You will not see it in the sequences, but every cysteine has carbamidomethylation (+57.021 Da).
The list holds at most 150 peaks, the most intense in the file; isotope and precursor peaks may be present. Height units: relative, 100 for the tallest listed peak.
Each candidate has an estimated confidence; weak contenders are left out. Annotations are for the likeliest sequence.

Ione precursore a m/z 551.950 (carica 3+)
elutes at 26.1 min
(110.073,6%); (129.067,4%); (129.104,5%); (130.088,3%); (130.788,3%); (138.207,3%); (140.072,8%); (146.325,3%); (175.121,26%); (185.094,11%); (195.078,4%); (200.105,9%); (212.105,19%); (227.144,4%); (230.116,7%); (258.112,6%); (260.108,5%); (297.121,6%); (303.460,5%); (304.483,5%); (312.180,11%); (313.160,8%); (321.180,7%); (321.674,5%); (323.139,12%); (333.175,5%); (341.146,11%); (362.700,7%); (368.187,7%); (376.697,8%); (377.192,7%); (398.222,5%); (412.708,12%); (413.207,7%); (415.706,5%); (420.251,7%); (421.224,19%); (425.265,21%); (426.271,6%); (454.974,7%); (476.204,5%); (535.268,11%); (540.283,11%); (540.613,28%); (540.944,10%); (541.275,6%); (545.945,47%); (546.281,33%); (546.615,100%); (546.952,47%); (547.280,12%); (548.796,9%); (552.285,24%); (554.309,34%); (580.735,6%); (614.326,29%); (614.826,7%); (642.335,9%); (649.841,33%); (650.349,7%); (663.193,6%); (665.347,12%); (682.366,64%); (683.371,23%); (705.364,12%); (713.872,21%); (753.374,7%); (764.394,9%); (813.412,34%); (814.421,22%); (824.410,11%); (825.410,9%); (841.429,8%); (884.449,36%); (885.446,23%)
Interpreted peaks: y1 +R (175.12), y2 +H (312.18), y3 +L (425.27), y4 +E (554.31), y5 +Q (682.37), y6 +M (813.41), y7 +A (884.45), y5-NH3 (665.35), y5-NH3++ (333.18), a1 (129.10), internal QA (200.11), internal QT-H2O (212.11), internal QT (230.12), internal QE (258.11), internal MQ (260.11), imm H (110.07), y3 iso1 (426.27), y5 iso1 (683.37), y6 iso1 (814.42), y7 iso1 (885.45)
Sequence: (carb)-IQKQTQAMQELHR (confidence 0.90)
PTMs: carbamylation on the N-terminus
Molecular formula: C68H116N24O22S
Bonds covered: 7 of 12
Measured neutral mass: 1652.828 Da
Order not fixed by the main ion series: I1-Q6

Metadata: In terms of species, the sample is from Homo sapiens. The spectra were recorded with HCD fragmentation.